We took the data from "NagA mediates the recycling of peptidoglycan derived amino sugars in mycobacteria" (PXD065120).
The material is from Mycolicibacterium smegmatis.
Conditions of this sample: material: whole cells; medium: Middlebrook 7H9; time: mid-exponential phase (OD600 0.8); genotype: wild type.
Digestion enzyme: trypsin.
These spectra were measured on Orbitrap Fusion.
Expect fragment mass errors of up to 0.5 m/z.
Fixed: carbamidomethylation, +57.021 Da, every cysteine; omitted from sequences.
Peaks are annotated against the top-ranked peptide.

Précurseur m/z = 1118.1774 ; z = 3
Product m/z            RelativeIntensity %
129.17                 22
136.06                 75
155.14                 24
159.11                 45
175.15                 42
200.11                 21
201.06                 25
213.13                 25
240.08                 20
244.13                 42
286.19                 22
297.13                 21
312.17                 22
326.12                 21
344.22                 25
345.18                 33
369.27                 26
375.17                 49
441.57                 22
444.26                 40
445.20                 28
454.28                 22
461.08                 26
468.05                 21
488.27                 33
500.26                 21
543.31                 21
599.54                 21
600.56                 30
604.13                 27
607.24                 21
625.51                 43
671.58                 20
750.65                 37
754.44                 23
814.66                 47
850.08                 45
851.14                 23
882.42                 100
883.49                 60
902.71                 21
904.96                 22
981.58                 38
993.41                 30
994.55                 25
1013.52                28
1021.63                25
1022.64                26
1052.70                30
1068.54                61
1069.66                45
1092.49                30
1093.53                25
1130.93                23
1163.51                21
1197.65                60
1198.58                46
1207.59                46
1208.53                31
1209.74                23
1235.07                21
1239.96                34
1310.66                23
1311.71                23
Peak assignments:
- 175.15: y1 +R
- 375.17: y3 +AE
- 488.27: y4 +L
- 625.51: y5 +H
- 754.44: y6 +E
- 882.42: y8 +GA
- 981.58: y9 +V
- 1068.54: y10 +S
- 1197.65: y11 +E
- 599.54: y11²⁺
- 1310.66: y12 +L
- 1130.93: y20²⁺
- 993.41: b7
- 1092.49: b8 +V
- 1207.59: b9 +D
- 750.65: b11²⁺ +YE
- 814.66: b12²⁺ +Q
- 850.08: b13²⁺ +A
- 286.19: y2-H2O
- 326.12: b2-NH3
- 454.28: b3-H2O
- 444.26: a3
- 136.06: immonium Y
- 159.11: immonium W
- 883.49: y8 M+1
- 1069.66: y10 M+1
- 1093.53: b8 M+1
- 1198.58: y11 M+1
- 1208.53: b9 M+1
- 1311.71: y12 M+1
Putative peptide: WREQYDDVDYEQAVNMLESVGAEHLAER
Certainty: 99%
Explained intensity: 59%
Bond coverage: 16 of 27
Source protein: ABC-type molybdenum transport system, ATPase component (MSMEG_1046, A0QRA5)
Position in protein: 123-150
Organism: Mycolicibacterium smegmatis
Observed mass: 3351.510 Da
Order taken from the database: W1-D7, Y10-E11, V14-M16, G21-A22, A26-E27